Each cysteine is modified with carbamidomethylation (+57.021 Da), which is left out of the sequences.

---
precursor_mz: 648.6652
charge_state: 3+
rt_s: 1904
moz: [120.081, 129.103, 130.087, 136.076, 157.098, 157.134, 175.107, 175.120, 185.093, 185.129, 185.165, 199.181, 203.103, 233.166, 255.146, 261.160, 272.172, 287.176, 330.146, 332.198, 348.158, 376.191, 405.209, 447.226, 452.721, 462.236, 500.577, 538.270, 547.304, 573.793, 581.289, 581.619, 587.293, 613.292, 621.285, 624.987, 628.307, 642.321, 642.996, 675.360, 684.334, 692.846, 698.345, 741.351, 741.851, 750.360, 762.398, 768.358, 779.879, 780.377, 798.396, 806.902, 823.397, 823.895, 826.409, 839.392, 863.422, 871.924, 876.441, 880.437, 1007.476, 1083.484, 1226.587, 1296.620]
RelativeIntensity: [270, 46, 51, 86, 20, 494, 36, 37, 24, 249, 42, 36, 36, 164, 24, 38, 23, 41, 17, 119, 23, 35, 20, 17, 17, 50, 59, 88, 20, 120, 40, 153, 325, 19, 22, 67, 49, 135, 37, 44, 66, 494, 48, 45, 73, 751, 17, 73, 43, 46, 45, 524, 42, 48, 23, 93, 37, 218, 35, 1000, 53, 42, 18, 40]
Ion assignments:
m/z 120.081: imm. F
m/z 157.134: a2
m/z 175.120: y1
m/z 185.129: b2
m/z 233.166: int IF-CO
m/z 255.146: y2-NH3
m/z 261.160: int IF
m/z 272.172: y2
m/z 332.198: b3
m/z 376.191: int FID
m/z 538.270: y14(3+)
m/z 547.304: y4
m/z 573.793: y10(2+)
m/z 587.293: y15(3+)
m/z 624.987: y16(3+)
m/z 642.321: y11(2+)
m/z 642.996: parent-NH3(3+)
m/z 675.360: y6
m/z 684.334: y12-NH3(2+)
m/z 692.846: y12(2+)
m/z 741.351: y13-H2O(2+)
m/z 741.851: y13-NH3(2+)
m/z 750.360: y13(2+)
m/z 762.398: y7
m/z 798.396: y14-NH3(2+)
m/z 806.902: y14(2+)
m/z 871.924: y15-NH3(2+)
m/z 876.441: y8
m/z 880.437: y15(2+)
Match: AIFIDTHNRNSGAFQPR 99%
Chemical formula: C85H130N28O25
Monoisotopic mass: 1942.9762 Da
Precursor mass error: -1.2 ppm
Cleavages seen: 13 of 16
Protein: Protein Wnt-10b (WNT10B, O00744)
Stretches of unproven order: N8-R9, G12-A13, F14-Q15

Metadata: The sample comes from Homo sapiens. Proteolytic enzyme: trypsin. These are HCD spectra.